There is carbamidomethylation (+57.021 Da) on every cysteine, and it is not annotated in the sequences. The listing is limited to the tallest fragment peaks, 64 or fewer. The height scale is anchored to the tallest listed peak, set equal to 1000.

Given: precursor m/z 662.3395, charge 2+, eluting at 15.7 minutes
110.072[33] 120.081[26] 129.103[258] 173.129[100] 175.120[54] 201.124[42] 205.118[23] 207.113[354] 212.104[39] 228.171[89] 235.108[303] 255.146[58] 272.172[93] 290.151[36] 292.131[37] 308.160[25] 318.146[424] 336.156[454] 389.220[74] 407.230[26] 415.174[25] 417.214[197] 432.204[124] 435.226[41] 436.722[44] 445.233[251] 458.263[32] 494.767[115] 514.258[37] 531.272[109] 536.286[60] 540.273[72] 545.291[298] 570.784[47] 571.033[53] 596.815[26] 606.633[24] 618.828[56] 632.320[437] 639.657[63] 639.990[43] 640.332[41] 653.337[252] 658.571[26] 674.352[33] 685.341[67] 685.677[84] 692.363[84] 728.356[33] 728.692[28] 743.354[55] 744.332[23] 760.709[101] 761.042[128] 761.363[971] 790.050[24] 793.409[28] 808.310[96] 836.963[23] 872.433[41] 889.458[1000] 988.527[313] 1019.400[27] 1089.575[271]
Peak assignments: 175.120 -> y1 +R; 272.172 -> y2 +P; 432.204 -> y3 +C; 531.272 -> y4 +V; 632.320 -> y5 +T; 761.363 -> y6 +E; 889.458 -> y7 +K; 445.233 -> y7++; 988.527 -> y8 +V; 494.767 -> y8++; 1089.575 -> y9 +T; 545.291 -> y9++; 618.828 -> y10++ +F; 235.108 -> b2 +SF; 336.156 -> b3 +T; 435.226 -> b4 +V; 692.363 -> b6 +KE; 793.409 -> b7 +T; 255.146 -> y2-NH3; 415.174 -> y3-NH3; 743.354 -> y6-H2O; 744.332 -> y6-NH3; 872.433 -> y7-NH3; 436.722 -> y7-NH3++; 536.286 -> y9-H2O++; 318.146 -> b3-H2O; 417.214 -> b4-H2O; 674.352 -> b6-H2O; 207.113 -> a2; 308.160 -> a3; 407.230 -> a4; 653.337 -> precursor-H2O++; 173.129 -> internal-TV-CO; 201.124 -> internal-TV; 228.171 -> internal-VK; 458.263 -> internal-TVKE; 120.081 -> imm. F
Ranked matches:
* SFTVKETVCPR 99%
Modified residues: only the fixed ones
Theoretical neutral mass: 1322.6653 Da
Mass error: -0.6 ppm
From protein: Cathelicidin antimicrobial peptide (CAMP, P49913)
Position in protein: 78-88
Protein's organism: Homo sapiens
Peptide ends: one end was not made by the enzyme

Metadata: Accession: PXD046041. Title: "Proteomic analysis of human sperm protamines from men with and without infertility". Sample: Homo sapiens. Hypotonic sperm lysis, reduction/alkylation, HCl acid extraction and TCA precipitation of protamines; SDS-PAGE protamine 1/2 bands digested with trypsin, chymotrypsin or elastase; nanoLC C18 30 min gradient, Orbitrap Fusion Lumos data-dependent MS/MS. Sample details: material: sperm; extract: acid-extracted protamines, gel bands of protamine 1 and 2. The digesting enzyme was trypsin. Tandem mass spectra were obtained on Orbitrap Fusion Lumos.